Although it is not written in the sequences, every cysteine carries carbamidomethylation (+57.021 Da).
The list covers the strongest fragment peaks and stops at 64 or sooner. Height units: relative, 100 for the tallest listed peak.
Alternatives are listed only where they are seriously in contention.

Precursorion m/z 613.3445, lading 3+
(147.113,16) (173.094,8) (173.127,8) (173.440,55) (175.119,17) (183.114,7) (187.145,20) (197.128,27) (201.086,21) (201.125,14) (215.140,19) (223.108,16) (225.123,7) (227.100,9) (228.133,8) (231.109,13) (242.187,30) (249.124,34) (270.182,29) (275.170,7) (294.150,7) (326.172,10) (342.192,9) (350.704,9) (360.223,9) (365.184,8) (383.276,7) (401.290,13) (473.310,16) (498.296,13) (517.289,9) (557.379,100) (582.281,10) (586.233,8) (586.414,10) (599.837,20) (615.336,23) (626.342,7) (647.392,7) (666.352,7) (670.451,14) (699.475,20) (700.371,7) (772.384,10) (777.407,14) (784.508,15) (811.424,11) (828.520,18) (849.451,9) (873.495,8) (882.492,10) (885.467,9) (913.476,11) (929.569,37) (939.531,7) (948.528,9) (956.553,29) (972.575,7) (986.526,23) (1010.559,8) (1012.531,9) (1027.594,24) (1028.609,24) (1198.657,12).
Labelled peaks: y1 +R (175.119), y3 +LL (401.290), y5 +GV (557.379), y6 +I (670.451), y7 +N (784.508), y9 +GD (956.553), y10 +A (1027.594), b2 +K[Formyl]L (270.182), b4 +LD (498.296), b5 +Q (626.342), b6++ +G (342.192), b7 +Q (811.424), y3-H2O (383.276), y8-NH3 (882.492), y9-NH3 (939.531), y10-NH3 (1010.559), b6-NH3 (666.352), a2 (242.187)
Sequence: K[Formyl]LLDQGQAGDNIGVLLR - 0.80; or [Formyl]-KLLDQGQAGDNIGVLLR - 0.10
The doubt is over which residue is modified.
Taxon: Fusobacterium nucleatum
Measured neutral mass: 1837.012 Da

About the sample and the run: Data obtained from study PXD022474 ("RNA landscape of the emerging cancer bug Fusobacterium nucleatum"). Sample from Fusobacterium nucleatum subsp. nucleatum ATCC 23726. Sample conditions: strain: ATCC 23726. Cleaved with trypsin. The fragmentation method was HCD, and the measurements were made on Orbitrap Fusion.